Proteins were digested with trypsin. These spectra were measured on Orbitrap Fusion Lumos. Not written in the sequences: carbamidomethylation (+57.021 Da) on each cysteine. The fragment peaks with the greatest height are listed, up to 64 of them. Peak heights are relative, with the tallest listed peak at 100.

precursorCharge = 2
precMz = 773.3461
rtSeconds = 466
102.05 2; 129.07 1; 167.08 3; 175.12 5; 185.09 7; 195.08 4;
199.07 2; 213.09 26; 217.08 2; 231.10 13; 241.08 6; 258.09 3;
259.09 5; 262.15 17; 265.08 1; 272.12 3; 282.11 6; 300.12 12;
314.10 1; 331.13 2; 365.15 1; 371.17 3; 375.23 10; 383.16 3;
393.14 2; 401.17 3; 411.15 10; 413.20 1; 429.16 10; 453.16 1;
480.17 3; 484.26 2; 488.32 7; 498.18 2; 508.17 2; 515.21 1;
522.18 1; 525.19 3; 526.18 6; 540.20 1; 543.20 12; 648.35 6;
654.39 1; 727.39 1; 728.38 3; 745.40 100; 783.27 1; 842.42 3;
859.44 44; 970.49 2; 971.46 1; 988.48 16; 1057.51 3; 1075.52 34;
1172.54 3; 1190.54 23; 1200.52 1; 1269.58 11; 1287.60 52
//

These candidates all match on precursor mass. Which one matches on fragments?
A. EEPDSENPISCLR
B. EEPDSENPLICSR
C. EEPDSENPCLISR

The answer is EEPDSENPCLISR, option C.

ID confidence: firm
Peak assignments: y(1) at 175.12; y(2) at 262.15; y(3) at 375.23; y(4) at 488.32; y(5) at 648.35; y(6) at 745.40; y(7) at 859.44; y(8) at 988.48; y(9) at 1075.52; y(10) at 1190.54; y(11) at 1287.60; b(2) at 259.09; y(6)-H2O at 727.39; y(6)-NH3 at 728.38; y(7)-NH3 at 842.42; y(8)-NH3 at 971.46; y(9)-H2O at 1057.51; y(10)-H2O at 1172.54; y(11)-H2O at 1269.58; b(2)-H2O at 241.08; b(4)-H2O at 453.16; b(5)-H2O at 540.20; a(1) at 102.05; a(2) at 231.10; PD-CO internal at 185.09; SE-H2O internal at 199.07; PD internal at 213.09; SE internal at 217.08; PC internal at 258.09; PDS-H2O internal at 282.11; PDS internal at 300.12; SEN internal at 331.13; PCL internal at 371.17; EPDS internal at 429.16; PCLI internal at 484.26; PDSEN internal at 543.20